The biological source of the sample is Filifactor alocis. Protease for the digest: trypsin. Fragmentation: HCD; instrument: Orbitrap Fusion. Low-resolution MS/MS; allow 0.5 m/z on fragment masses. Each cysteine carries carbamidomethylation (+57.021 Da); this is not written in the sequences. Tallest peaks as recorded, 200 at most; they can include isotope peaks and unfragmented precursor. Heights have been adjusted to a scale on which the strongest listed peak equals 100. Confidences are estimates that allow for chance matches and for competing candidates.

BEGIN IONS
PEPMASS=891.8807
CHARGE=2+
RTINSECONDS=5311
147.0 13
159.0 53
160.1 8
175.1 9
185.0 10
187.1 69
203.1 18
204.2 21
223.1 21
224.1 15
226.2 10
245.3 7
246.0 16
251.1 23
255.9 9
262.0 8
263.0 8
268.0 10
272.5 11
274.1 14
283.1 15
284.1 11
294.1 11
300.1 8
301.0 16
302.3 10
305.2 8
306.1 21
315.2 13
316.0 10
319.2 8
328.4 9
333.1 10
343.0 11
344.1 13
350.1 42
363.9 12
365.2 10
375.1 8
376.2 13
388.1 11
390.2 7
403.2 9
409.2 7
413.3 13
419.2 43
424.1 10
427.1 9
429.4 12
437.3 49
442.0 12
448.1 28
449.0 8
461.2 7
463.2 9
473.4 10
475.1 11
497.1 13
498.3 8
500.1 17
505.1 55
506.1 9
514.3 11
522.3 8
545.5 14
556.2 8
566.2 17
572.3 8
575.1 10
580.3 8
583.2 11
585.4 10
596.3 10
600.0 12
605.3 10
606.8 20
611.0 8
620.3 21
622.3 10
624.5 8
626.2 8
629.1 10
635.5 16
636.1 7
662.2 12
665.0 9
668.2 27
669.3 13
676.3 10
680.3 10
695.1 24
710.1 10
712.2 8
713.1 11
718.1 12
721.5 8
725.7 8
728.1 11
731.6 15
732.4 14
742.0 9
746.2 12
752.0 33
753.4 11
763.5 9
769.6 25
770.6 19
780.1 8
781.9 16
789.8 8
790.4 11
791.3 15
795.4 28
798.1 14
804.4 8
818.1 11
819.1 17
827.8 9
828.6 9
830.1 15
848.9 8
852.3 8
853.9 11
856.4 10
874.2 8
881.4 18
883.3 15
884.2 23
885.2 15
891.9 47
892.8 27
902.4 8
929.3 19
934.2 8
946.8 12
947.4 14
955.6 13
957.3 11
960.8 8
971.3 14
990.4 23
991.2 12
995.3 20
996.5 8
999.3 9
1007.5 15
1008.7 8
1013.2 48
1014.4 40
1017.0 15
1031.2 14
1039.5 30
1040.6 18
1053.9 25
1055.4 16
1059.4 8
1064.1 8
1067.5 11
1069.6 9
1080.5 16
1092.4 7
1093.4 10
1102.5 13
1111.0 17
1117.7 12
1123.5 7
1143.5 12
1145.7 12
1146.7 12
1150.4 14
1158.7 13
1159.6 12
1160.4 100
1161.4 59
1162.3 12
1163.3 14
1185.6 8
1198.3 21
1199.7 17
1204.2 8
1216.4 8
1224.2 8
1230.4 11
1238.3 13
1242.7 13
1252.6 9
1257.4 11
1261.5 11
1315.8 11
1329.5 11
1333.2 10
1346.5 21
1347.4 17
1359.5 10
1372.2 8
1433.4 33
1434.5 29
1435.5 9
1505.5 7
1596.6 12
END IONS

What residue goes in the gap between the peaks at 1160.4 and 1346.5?
Between the peaks lies a gap of 186.1, matching tryptophan (W), for which the residue mass is 186.1.

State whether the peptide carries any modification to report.
No reportable modification.

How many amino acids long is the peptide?
15 amino acid residues.

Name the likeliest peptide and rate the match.
SVYSWFEDTYGDEGK
Estimated confidence: 0.99

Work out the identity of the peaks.
  147.0 y1
  187.1 b2
  204.2 y2
  333.1 y3
  350.1 b3
  409.2 a4
  419.2 b4-H2O
  437.3 b4
  448.1 y4
  449.0 y4 M+1
  505.1 y5
  506.1 y5 M+1
  605.3 b5-H2O
  668.2 y6
  669.3 y6 M+1
  884.2 y8
  885.2 y8 M+1
  1013.2 y9
  1160.4 y10
  1161.4 y10 M+1
  1346.5 y11
  1347.4 y11 M+1
  1433.4 y12
  1434.5 y12 M+1
  1596.6 y13

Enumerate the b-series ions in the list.
b2, b3 and b4.

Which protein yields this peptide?
TRAP transporter solute receptor, DctP family (HMPREF0389_00949, D6GQH4), residues 316 to 330.

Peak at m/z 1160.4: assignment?
Peak at m/z 1160.4, assigned y10: the last 10 residues (FEDTYGDEGK), charge 1+.